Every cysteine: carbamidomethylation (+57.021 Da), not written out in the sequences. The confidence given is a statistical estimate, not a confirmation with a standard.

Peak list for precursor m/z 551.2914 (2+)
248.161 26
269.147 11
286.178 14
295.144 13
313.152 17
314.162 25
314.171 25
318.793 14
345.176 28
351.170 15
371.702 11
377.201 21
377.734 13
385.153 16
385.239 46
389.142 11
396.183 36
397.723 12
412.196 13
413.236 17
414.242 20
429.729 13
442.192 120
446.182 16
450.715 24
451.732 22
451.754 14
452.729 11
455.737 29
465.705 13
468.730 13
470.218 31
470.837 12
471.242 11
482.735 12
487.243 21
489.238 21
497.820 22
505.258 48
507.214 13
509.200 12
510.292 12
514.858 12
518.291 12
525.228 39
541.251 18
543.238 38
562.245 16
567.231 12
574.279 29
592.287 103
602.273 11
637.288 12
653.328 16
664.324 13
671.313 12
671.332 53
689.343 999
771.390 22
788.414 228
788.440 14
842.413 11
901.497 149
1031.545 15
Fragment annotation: 689.343 y6, 788.414 y7, 901.497 y8, 442.192 internal PSQE, 592.287 y5, 671.332 y6-H2O, 505.258 y4, 543.238 internal PSQET, 574.279 y5-H2O, 345.176 y6^2, 248.161 y2, 314.171 b3, 771.390 y7-NH3, 487.243 y4-H2O, 377.201 y3, 313.152 internal PSQ, 413.236 b4, 286.178 a3, 510.292 b5
First choice: AELVPSQETK
Conf.: very strong, 99%
Mods: none; Elemental formula: C47H80N12O18; Error: -2.8 ppm; Matched intensity: 72%; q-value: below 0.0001; Source protein: Nuclear autoantigenic sperm protein (NASP, Q2T9P4); Measured neutral mass: 1100.568 Da; Stretches of unproven order: A1-E2, T9-K10

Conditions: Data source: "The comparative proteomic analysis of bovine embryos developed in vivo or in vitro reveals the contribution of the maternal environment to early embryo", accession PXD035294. The material is from Bos taurus. Protease: trypsin. MS/MS acquired on timsTOF.